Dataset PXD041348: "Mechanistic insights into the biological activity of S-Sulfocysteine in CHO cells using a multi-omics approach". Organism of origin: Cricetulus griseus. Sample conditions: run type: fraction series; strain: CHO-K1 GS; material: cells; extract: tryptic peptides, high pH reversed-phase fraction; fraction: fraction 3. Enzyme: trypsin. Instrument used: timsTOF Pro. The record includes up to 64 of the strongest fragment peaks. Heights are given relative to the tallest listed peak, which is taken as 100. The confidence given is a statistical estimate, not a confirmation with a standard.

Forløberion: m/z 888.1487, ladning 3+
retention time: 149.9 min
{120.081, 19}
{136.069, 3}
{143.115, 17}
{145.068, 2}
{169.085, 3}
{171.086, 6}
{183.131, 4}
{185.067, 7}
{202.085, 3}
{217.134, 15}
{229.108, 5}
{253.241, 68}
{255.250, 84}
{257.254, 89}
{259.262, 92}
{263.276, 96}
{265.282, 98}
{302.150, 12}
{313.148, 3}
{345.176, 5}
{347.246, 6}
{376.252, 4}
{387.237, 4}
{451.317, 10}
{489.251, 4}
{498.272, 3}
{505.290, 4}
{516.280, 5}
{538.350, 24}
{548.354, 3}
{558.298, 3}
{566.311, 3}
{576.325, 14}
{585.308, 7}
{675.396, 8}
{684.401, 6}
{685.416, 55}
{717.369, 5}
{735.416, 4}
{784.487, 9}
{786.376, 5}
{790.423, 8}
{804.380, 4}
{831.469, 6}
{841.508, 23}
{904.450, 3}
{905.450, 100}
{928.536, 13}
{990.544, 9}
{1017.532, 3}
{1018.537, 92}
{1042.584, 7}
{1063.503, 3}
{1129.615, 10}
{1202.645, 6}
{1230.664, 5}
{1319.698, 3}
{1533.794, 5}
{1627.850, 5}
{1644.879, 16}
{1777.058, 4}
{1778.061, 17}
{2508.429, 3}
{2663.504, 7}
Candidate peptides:
  [+304.2071]-AEAVDDIPFGITSNSGVFSK[+304.2071], 0.99
Formula: C107[13C]14H190N24[15N]4O38; Calculated monoisotopic mass: 2661.4147 Da; Explained intensity: 39%; Cleavages seen: 17 of 19; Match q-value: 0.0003
Fragment assignments:
{120.081, 19} immonium F
{136.069, 3} unassigned
{143.115, 17} unassigned
{145.068, 2} unassigned
{169.085, 3} unassigned
{171.086, 6} unassigned
{183.131, 4} unassigned
{185.067, 7} unassigned
{202.085, 3} unassigned
{217.134, 15} unassigned
{229.108, 5} unassigned
{253.241, 68} unassigned
{255.250, 84} unassigned
{257.254, 89} unassigned
{259.262, 92} unassigned
{263.276, 96} unassigned
{265.282, 98} unassigned
{302.150, 12} internal PFG
{313.148, 3} unassigned
{345.176, 5} unassigned
{347.246, 6} unassigned
{376.252, 4} b1
{387.237, 4} unassigned
{451.317, 10} y1
{489.251, 4} unassigned
{498.272, 3} unassigned
{505.290, 4} b2
{516.280, 5} internal PFGIT
{538.350, 24} y2
{548.354, 3} unassigned
{558.298, 3} unassigned
{566.311, 3} unassigned
{576.325, 14} b3
{585.308, 7} unassigned
{675.396, 8} b4
{684.401, 6} unassigned
{685.416, 55} y3
{717.369, 5} unassigned
{735.416, 4} unassigned
{784.487, 9} y4
{786.376, 5} unassigned
{790.423, 8} b5
{804.380, 4} unassigned
{831.469, 6} unassigned
{841.508, 23} y5
{904.450, 3} unassigned
{905.450, 100} b6
{928.536, 13} y6
{990.544, 9} a7
{1017.532, 3} unassigned
{1018.537, 92} b7
{1042.584, 7} y7
{1063.503, 3} unassigned
{1129.615, 10} y8
{1202.645, 6} unassigned
{1230.664, 5} y9
{1319.698, 3} b10
{1533.794, 5} b12
{1627.850, 5} y13-NH3
{1644.879, 16} y13
{1777.058, 4} unassigned
{1778.061, 17} unassigned
{2508.429, 3} unassigned
{2663.504, 7} unassigned